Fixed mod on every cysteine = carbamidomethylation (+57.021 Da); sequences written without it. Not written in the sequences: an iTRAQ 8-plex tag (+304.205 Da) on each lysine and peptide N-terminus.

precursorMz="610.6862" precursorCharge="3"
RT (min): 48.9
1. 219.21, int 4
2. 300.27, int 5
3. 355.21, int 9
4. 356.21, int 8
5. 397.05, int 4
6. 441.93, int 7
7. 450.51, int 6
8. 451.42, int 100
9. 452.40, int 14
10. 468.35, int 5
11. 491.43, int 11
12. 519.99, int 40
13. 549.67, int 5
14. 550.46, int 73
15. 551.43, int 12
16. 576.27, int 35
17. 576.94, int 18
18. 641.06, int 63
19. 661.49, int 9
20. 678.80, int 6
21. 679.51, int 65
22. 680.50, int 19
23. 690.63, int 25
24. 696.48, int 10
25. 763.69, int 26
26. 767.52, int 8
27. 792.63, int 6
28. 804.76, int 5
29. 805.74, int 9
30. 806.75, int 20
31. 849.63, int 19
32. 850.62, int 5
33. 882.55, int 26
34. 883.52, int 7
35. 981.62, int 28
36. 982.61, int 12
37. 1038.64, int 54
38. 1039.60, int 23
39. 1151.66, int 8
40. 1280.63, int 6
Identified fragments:
451.42	y1
550.46	y2
679.51	y3
792.63	y4
397.05	y4^2
849.63	y5
468.35	b1
696.48	b3
767.52	b4
882.55	b5
441.93	b5^2
981.62	b6
491.43	b6^2
1038.64	b7
519.99	b7^2
1151.66	b8
576.27	b8^2
1280.63	b9
641.06	b9^2
690.63	b10^2
661.49	y3-H2O
452.40	y1 iso1
551.43	y2 iso1
680.50	y3 iso1
850.62	y5 iso1
883.52	b5 iso1
982.61	b6 iso1
1039.60	b7 iso1
Call: YEVADVGIEVK (confidence 99%)
Chemical formula: C69[13C]14H136N18[15N]2O25
Mass error: -1.5 ppm
Matched intensity: 85%
Backbone bonds with an ion: 9 of 10
Measured neutral mass: 1829.037 Da

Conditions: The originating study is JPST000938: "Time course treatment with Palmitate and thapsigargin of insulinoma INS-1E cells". Species sampled: Rattus rattus. Experimental condition: material: INS-1E insulinoma cells; strain: INS-1E. The peptides result from digestion with trypsin. The spectra come from LTQ Orbitrap Velos, and fragmentation was by CID. Fragment masses are of low resolution, good to about 0.5 m/z.